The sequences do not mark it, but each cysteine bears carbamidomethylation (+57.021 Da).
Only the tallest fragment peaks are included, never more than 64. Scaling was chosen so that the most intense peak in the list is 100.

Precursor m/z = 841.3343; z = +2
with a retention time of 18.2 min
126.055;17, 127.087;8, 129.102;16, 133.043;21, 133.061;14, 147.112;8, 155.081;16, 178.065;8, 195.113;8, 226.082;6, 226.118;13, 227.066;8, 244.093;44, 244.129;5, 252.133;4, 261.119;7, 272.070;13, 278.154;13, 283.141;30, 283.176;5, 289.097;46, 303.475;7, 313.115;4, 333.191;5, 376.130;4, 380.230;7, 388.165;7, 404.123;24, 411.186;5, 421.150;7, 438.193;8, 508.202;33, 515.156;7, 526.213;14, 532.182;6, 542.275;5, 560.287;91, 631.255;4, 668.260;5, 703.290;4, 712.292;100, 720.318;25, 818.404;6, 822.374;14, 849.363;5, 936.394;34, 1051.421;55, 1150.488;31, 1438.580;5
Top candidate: DQCQVDSQ[Deamidated]CPGQMK
Estimated confidence: 99%
Could also be: n/a
Mods: deamidation on Q8 | Formula: C64H104N20O27S3 | Cleavages seen: 10 of 13 | Protein: WAP four-disulfide core domain protein 2 (WFDC2, Q14508) | Protein's organism: Homo sapiens | Measured neutral mass: 1680.654 Da
Fragment annotation: y1 = 147.112, y2 = 278.154, y5 = 560.287, y6 = 720.318, y7 = 849.363, y8 = 936.394, y9 = 1051.421, y9^2+ = 526.213, y10 = 1150.488, y12 = 1438.580, b2 = 244.093, b3 = 404.123, b4 = 532.182, b5 = 631.255, y1-H2O = 129.102, y6-NH3 = 703.290, b2-H2O = 226.082, b2-NH3 = 227.066, b4-NH3 = 515.156, a3 = 376.130, internal PG-CO = 127.087, internal PG = 155.081, internal PGQ = 283.141, internal QC = 289.097, internal CQV = 388.165, immonium C(cam) = 133.043

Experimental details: The sample was obtained from Homo sapiens. Conditions of this sample: material: sputum. Protein digestion was performed with trypsin. MS/MS acquired on Q Exactive HF.